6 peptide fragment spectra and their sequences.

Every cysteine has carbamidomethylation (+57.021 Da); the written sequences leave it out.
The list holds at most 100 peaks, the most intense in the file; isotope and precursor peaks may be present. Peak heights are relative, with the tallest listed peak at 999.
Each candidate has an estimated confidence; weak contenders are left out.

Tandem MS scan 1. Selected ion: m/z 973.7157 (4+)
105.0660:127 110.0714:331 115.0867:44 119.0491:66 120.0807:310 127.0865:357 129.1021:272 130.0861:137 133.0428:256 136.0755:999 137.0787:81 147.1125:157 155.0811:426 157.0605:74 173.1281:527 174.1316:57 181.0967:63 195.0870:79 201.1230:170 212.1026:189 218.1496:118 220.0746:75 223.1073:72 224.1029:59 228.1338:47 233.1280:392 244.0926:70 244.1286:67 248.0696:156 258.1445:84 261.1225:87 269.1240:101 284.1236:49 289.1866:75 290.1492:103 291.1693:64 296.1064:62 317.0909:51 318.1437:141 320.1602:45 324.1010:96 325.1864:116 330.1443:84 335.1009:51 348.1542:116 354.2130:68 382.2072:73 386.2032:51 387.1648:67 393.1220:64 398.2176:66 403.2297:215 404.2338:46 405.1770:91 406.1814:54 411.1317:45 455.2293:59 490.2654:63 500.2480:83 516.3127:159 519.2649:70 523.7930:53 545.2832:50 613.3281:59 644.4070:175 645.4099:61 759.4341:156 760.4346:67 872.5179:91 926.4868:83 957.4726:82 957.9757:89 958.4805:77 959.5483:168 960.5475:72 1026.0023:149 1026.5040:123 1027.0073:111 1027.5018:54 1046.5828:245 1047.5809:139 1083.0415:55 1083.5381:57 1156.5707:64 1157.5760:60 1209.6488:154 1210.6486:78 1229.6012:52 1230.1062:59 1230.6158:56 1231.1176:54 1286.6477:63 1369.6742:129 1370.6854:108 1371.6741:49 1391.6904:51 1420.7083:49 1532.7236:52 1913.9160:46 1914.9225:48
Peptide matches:
* SLGPYSCSSNGPNLFFIHGPNLYCYSSIDKLNAAK, probability 99%
Molecular formula: C174H259N45O53S2; Mass error: -1.5 ppm; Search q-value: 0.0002; Protein: Hemopexin (Hpx, P20059); Position in protein: 410-444; Organism: Rattus norvegicus; Neutral mass: 3890.834 Da
Peak assignments:
imm(H): 110.0714
imm(F): 120.0807
int(GP-CO): 127.0865
y1-H2O: 129.1021
y1-NH3: 130.0861
imm(C(cam)): 133.0428
imm(Y): 136.0755
imm(Y) isotope: 137.0787
y1: 147.1125
int(GP): 155.0811
a2: 173.1281
a2 isotope: 174.1316
int(HG): 195.0870
b2: 201.1230
int(PN): 212.1026
y2: 218.1496
int(SC-CO): 220.0746
int(NL): 228.1338
int(PY-CO): 233.1280
int(DK): 244.1286
int(SC): 248.0696
b3: 258.1445
int(PY): 261.1225
int(NGP): 269.1240
y3: 289.1866
int(YC-CO): 296.1064
int(SCS-H2O): 317.0909
int(GPY): 318.1437
int(YC): 324.1010
int(PNL): 325.1864
int(PYS-H2O): 330.1443
int(SCS): 335.1009
int(PYS): 348.1542
int(GPNL): 382.2072
y4-NH3: 386.2032
int(YSC-H2O): 393.1220
int(FIH): 398.2176
y4: 403.2297
y4 isotope: 404.2338
int(GPYS): 405.1770
int(HGPN): 406.1814
int(YSC): 411.1317
b5-H2O: 500.2480
y5: 516.3127
y10 2+: 523.7930
int(FFIH): 545.2832
y6: 644.4070
y6 isotope: 645.4099
y7: 759.4341
y7 isotope: 760.4346
y8: 872.5179
y17 2+: 957.4726
y17 2+ isotope: 957.9757
y17 2+ 2nd isotope: 958.4805
y9: 959.5483
y9 isotope: 960.5475
y18 2+: 1026.0023
y18 2+ isotope: 1026.5040
y18 2+ 2nd isotope: 1027.0073
y18 2+ 3rd isotope: 1027.5018
y10: 1046.5828
y10 isotope: 1047.5809
y11: 1209.6488
y11 isotope: 1210.6486
y21 2+: 1229.6012
y21 2+ isotope: 1230.1062
y21 2+ 2nd isotope: 1230.6158
y21 2+ 3rd isotope: 1231.1176
y12: 1369.6742
y12 isotope: 1370.6854
y24 2+: 1391.6904

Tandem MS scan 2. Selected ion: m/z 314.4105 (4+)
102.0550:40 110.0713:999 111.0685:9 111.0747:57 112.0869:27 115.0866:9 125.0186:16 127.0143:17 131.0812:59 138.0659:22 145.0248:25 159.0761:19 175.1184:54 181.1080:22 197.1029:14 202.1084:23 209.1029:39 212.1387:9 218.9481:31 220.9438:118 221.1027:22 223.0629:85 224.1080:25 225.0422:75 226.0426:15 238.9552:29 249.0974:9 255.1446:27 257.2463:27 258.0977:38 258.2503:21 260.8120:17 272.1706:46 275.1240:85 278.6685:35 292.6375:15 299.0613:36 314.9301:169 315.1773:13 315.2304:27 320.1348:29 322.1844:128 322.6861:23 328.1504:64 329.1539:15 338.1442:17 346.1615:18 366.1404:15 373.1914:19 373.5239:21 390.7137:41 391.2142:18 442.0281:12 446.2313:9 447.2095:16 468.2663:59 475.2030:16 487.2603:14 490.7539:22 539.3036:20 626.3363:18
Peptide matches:
* HHAEHSAGRPR, probability 99%
Molecular formula: C51H79N23O15; Mass error: +0.2 ppm; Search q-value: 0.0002; Protein: Fibronectin (Fn1, P04937); Position in protein: 1482-1492; Organism: Rattus norvegicus; Neutral mass: 1253.613 Da
Peak assignments:
imm(E): 102.0550
imm(H): 110.0713
imm(H) isotope: 111.0747
imm(R-NH3): 112.0869
int(SA-CO): 131.0812
b2 2+: 138.0659
int(SA): 159.0761
y1: 175.1184
int(HA-CO): 181.1080
int(HA): 209.1029
y2-NH3: 255.1446
y7 3+: 260.8120
y2: 272.1706
b2: 275.1240
y5 2+: 278.6685
int(HAE-H2O): 320.1348
y6 2+: 322.1844
y6 2+ isotope: 322.6861
b3-H2O: 328.1504
b3-H2O isotope: 329.1539
int(HAE): 338.1442
b3: 346.1615
y10 3+: 373.1914
y10 3+ isotope: 373.5239
y7 2+: 390.7137
y7 2+ isotope: 391.2142
y8-H2O 2+: 446.2313
a4: 447.2095
y4-NH3: 468.2663
b4: 475.2030
y9 2+: 490.7539
y5-NH3: 539.3036
y6-NH3: 626.3363

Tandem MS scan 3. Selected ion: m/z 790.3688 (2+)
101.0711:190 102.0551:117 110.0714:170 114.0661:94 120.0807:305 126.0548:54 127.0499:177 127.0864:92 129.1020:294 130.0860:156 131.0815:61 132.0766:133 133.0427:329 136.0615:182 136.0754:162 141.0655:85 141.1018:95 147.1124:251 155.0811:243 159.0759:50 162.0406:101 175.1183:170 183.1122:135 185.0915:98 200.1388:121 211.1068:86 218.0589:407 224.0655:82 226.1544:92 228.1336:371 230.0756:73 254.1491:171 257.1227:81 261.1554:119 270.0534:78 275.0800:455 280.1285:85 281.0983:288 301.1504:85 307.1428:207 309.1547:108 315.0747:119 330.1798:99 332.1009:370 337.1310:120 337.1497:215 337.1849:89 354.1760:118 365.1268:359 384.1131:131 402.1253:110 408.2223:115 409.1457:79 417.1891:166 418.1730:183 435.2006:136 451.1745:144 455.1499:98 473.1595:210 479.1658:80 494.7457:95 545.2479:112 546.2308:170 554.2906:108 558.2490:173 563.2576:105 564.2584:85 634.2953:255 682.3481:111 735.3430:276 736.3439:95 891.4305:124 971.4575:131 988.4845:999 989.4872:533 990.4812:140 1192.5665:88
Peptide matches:
* INCGFPGVTAQQCK, probability 99%
Molecular formula: C66H106N20O21S2; Mass error: -3.3 ppm; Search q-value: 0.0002; Protein: Trefoil factor 1 (Tff1, Q63467); Position in protein: 36-49; Organism: Rattus norvegicus; Neutral mass: 1578.723 Da
Peak assignments:
imm(Q): 101.0711
imm(F): 120.0807
y1-H2O: 129.1020
y1-NH3: 130.0860
imm(C(cam)): 133.0427
y1: 147.1124
a2: 200.1388
b2-NH3: 211.1068
b2: 228.1336
int(PGV): 254.1491
int(TAQ): 301.1504
y2: 307.1428
int(NCG): 332.1009
int(CGF): 365.1268
y3-H2O: 417.1891
y3-NH3: 418.1730
y3: 435.2006
int(NCGF): 479.1658
y9 2+: 494.7457
y4-H2O: 545.2479
y4-NH3: 546.2308
int(PGVTAQ): 554.2906
y4: 563.2576
y5: 634.2953
y6: 735.3430
y6 isotope: 736.3439
y8: 891.4305
y9-NH3: 971.4575
y9: 988.4845
y9 isotope: 989.4872
y11: 1192.5665

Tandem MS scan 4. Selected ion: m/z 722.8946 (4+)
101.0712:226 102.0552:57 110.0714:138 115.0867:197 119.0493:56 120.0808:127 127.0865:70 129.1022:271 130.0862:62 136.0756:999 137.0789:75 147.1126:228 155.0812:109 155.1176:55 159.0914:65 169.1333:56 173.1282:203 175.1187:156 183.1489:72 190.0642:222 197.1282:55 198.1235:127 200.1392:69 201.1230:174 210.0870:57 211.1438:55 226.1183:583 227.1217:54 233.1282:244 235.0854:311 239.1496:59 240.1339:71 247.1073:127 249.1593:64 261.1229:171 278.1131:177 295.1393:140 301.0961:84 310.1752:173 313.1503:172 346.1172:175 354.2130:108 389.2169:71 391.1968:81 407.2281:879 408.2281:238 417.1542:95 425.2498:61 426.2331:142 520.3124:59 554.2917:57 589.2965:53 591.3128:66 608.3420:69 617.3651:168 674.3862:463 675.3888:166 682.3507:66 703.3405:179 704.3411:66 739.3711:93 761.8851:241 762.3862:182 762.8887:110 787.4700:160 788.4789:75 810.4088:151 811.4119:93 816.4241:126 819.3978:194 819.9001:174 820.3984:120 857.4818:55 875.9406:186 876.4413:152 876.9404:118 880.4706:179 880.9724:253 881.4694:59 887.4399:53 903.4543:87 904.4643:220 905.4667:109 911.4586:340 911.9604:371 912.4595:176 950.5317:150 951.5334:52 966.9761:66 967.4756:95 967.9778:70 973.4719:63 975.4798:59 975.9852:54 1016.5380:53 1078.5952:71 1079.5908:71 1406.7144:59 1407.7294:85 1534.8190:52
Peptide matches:
* LSPQSIYNLLPQKAEQGAYLGPLPYK, probability 99%
Molecular formula: C135H210N32O38; Mass error: +0.3 ppm; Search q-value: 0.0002; Neutral mass: 2887.549 Da
Peak assignments:
imm(Q): 101.0712
imm(E): 102.0552
y1-H2O: 129.1022
y1-NH3: 130.0862
imm(Y): 136.0756
imm(Y) isotope: 137.0789
y1: 147.1126
a2: 173.1282
b2: 201.1230
int(SPQ-H2O): 295.1393
y2: 310.1752
int(SPQ): 313.1503
int(PQK): 354.2130
y3-H2O: 389.2169
int(IYN): 391.1968
y3: 407.2281
y3 isotope: 408.2281
int(PQKA): 425.2498
b4: 426.2331
y4: 520.3124
int(PQKAE): 554.2917
int(PQSIY): 589.2965
b6-H2O: 608.3420
y5: 617.3651
y6: 674.3862
y6 isotope: 675.3888
int(PQKAEQ): 682.3507
int(PQSIYN): 703.3405
int(PQSIYN) isotope: 704.3411
y7: 787.4700
y7 isotope: 788.4789
y16 2+: 880.4706
y16 2+ isotope: 880.9724
y16 2+ 2nd isotope: 881.4694
b8: 903.4543
y8: 950.5317
y8 isotope: 951.5334
b9: 1016.5380
y10: 1078.5952
y10 isotope: 1079.5908
y14: 1534.8190

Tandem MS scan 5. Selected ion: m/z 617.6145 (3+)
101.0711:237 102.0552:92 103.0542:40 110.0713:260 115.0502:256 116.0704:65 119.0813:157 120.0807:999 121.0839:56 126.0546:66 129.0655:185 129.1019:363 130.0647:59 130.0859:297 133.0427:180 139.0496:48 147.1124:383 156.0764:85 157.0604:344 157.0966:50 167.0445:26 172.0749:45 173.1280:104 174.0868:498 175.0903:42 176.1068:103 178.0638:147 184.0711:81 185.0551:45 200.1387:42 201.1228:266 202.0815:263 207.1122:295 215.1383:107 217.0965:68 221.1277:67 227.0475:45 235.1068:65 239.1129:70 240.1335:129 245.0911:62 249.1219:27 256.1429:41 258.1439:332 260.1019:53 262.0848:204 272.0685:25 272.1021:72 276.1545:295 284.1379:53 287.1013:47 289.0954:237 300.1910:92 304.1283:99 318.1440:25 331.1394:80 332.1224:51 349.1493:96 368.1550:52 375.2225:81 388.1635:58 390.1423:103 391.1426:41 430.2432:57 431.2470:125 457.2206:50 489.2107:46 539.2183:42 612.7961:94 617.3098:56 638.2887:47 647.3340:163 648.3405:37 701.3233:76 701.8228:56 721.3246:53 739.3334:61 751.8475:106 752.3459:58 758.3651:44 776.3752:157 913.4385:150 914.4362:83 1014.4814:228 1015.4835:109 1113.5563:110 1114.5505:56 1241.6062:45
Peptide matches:
* NSFTCQVTHEGNTVEK, probability 99%
Molecular formula: C76H119N23O29S; Mass error: -2.6 ppm; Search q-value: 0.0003; Neutral mass: 1849.822 Da
Peak assignments:
imm(Q): 101.0711
imm(E): 102.0552
imm(H): 110.0713
imm(F): 120.0807
imm(F) isotope: 121.0839
y1-H2O: 129.1019
y1-NH3: 130.0859
imm(C(cam)): 133.0427
y1: 147.1124
int(VT-CO): 173.1280
a2: 174.0868
a2 isotope: 175.0903
b2-H2O: 184.0711
b2-NH3: 185.0551
int(VT): 201.1228
b2: 202.0815
int(SF-CO): 207.1122
int(SF-H2O): 217.0965
int(FT-CO): 221.1277
int(SF): 235.1068
int(TH): 239.1129
int(FT): 249.1219
y2-H2O: 258.1439
int(TC): 262.0848
y2: 276.1545
int(CQ): 289.0954
b3-H2O: 331.1394
b3-NH3: 332.1224
b3: 349.1493
int(THE): 368.1550
y3: 375.2225
int(CQV): 388.1635
int(TCQ): 390.1423
int(TCQ) isotope: 391.1426
y8 2+: 457.2206
int(TCQV): 489.2107
y11-NH3 2+: 612.7961
y6: 647.3340
y6 isotope: 648.3405
y12 2+: 701.3233
y12 2+ isotope: 701.8228
y13 2+: 751.8475
y13 2+ isotope: 752.3459
y7-H2O: 758.3651
y7: 776.3752
y8: 913.4385
y8 isotope: 914.4362
y9: 1014.4814
y9 isotope: 1015.4835
y10: 1113.5563
y10 isotope: 1114.5505
y11: 1241.6062

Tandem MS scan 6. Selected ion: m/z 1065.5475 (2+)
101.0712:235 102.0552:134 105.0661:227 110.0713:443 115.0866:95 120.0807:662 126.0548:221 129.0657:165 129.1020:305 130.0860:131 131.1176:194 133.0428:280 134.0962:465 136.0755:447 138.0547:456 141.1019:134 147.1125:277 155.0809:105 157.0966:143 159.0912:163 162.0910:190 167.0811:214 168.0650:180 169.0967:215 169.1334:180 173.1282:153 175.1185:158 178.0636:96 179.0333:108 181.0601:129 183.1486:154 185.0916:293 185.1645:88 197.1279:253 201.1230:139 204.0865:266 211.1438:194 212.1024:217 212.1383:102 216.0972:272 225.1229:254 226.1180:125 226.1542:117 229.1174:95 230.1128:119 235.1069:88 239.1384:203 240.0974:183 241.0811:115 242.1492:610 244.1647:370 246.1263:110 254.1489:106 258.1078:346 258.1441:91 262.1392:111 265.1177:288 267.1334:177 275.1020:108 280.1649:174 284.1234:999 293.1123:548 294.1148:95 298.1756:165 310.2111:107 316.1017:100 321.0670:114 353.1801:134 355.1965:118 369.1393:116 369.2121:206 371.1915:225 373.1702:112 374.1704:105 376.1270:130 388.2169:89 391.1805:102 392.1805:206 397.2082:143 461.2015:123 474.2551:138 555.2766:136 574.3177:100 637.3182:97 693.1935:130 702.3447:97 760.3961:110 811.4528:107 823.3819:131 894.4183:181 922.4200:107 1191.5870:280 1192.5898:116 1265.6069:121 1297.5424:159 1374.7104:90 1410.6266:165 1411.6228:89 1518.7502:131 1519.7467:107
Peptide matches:
* LQEQLGPVTQEFWANLEK, probability 90%
Molecular formula: C97H148N24O30; Mass error: +0.5 ppm; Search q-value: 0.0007; Protein: Apolipoprotein A-I (Apoa1, P04639); Position in protein: 83-100; Organism: Rattus norvegicus; Neutral mass: 2129.080 Da
Peak assignments:
imm(Q): 101.0712
imm(E): 102.0552
imm(F): 120.0807
y1-H2O: 129.1020
y1-NH3: 130.0860
y1: 147.1125
imm(W): 159.0912
b2-NH3: 225.1229
b2: 242.1492
y2-H2O: 258.1441
b3-H2O: 353.1801
b3: 371.1915
y5: 574.3177
y6: 760.3961
y10: 1265.6069
y13: 1518.7502
y13 isotope: 1519.7467

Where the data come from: Sampled organism(s): Rattus norvegicus. The protease here was trypsin.